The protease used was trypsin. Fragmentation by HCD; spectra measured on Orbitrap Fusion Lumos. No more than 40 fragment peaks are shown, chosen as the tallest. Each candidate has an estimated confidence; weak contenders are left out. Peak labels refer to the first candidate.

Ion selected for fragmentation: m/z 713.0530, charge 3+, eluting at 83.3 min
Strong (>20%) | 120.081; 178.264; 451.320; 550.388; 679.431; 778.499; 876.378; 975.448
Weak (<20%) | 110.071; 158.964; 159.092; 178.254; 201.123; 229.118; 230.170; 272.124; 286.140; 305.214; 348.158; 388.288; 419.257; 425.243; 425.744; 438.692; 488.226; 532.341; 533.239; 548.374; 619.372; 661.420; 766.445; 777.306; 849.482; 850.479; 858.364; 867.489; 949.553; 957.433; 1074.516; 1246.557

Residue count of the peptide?
The peptide has 17 residues.

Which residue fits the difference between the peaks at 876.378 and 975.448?
The spacing of 99.070 matches valine (V), whose residue mass is 99.068.

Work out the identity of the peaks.
- 451.320: y1 +K[+304.2071]
- 550.388: y2 +V
- 679.431: y3 +E
- 778.499: y4 +V
- 348.158: b3 +M[+15.9949]SI
- 533.239: b5 +NA
- 777.306: b7 +ED
- 876.378: b8 +V
- 975.448: b9 +V
- 1074.516: b10 +V
- 1246.557: b12 +GD
- 661.420: y3-H2O
- 858.364: b8-H2O
- 957.433: b9-H2O
- 201.123: SI internal
- 229.118: DL internal
- 272.124: VGD internal
- 286.140: GDL internal
- 305.214: cleaved tag

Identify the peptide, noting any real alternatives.
M[+15.9949]SINAEDVVVGDLVEVK[+304.2071]
Confidence: 99%